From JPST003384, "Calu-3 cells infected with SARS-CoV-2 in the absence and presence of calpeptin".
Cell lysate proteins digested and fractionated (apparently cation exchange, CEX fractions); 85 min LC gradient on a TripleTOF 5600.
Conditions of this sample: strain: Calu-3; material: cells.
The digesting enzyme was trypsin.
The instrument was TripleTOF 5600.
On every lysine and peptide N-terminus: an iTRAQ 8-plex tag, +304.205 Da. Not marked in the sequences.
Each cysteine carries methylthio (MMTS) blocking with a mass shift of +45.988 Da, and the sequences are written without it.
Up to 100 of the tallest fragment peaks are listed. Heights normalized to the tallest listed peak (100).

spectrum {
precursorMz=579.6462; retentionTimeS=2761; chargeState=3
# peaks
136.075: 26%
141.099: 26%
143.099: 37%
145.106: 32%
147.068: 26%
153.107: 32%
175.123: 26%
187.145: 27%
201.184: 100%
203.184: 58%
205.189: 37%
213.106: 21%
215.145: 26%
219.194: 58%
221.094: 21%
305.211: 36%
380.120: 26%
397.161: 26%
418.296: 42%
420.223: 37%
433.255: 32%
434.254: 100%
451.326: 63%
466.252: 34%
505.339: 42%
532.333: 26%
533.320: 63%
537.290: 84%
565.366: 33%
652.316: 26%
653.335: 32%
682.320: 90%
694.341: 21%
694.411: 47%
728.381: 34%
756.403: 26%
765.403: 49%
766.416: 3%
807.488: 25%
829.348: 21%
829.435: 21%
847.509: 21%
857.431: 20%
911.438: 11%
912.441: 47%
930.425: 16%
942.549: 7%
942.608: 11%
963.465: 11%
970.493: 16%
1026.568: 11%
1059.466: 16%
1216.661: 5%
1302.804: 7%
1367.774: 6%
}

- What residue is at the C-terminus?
  Residue: lysine (K).

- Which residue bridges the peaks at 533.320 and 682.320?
  The match is cysteine (C) with methylthio (MMTS) blocking: gap 149.000, residue mass 148.997.

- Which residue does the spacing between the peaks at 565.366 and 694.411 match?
  The spacing of 129.045 matches glutamate (E), whose residue mass is 129.043.

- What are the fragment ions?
  451.33 [y1 +K] | 565.37 [y2 +N] | 694.41 [y3 +E] | 807.49 [y4 +I] | 434.25 [b1 +E] | 533.32 [b2 +V] | 682.32 [b3 +C] | 930.43 [b5 +FT] | 912.44 [b5-H2O] | 505.34 [a2] | 305.21 [whole tag]

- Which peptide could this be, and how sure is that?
  #1 EVCFTIENK: confident